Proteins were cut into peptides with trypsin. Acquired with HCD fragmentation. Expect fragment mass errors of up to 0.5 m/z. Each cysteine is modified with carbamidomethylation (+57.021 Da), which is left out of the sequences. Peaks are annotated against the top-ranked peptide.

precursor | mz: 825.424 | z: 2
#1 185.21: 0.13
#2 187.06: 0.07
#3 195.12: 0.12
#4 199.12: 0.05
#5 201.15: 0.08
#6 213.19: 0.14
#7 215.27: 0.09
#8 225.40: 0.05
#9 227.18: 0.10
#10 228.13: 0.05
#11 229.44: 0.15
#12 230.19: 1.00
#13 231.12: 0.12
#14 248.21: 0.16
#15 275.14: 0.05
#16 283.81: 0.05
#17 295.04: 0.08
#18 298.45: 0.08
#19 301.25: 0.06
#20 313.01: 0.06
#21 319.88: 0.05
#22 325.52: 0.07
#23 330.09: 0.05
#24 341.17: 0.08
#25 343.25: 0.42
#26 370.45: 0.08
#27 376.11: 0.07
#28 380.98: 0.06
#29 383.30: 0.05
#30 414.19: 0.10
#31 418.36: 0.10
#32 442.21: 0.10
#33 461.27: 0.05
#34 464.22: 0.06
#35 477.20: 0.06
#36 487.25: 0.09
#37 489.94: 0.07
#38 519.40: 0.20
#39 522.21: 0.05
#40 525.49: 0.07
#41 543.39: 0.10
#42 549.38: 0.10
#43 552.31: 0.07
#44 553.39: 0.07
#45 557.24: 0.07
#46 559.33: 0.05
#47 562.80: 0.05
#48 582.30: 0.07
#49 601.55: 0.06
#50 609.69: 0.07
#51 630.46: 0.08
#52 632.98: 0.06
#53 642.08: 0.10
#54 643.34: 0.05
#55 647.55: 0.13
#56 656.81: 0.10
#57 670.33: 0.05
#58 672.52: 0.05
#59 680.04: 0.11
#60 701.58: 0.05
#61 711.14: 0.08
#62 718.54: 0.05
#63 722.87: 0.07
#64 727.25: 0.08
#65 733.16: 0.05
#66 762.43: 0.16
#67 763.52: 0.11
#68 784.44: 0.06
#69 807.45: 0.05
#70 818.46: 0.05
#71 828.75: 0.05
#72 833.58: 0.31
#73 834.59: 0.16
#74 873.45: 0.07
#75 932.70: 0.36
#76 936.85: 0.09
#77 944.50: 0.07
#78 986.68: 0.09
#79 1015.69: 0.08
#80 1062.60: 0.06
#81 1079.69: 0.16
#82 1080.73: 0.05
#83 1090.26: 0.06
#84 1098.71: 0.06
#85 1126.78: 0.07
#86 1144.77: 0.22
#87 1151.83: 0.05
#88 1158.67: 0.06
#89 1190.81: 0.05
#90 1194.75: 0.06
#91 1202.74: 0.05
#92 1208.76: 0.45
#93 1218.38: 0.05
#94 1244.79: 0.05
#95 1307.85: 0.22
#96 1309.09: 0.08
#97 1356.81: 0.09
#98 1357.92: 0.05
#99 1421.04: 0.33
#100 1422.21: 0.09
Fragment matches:
- y2 +TK, 248.21
- y4 +GL, 418.36
- y5 +T, 519.40
- y6 +Q, 647.55
- y7 +D, 762.43
- y8 +A, 833.58
- y9 +V, 932.70
- y10 +M(ox), 1079.69
- y11 +E, 1208.76
- y12 +V, 1307.85
- y13 +L, 1421.04
- b2 +TQ, 230.19
- b3 +L, 343.25
- b4 +V, 442.21
- b6 +EM(ox), 718.54
- y6-NH3, 630.46
- y10-NH3, 1062.60
- y11-H2O, 1190.81
- b2-NH3, 213.19
- b6-NH3, 701.58
- b9-NH3, 986.68
- a5, 543.39
- y8 isotope, 834.59
- y10 isotope, 1080.73
- y13 isotope, 1422.21
Suggested sequence: TQLVEM(ox)VADQTGLTK
Est. probability: 0.99
Explained intensity: 48%; Bonds covered: 11 of 14; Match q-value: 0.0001; Source protein: DNA-binding protein HU (hup, Q9RZ89); Taxon: Deinococcus radiodurans; Neutral mass: 1648.833 Da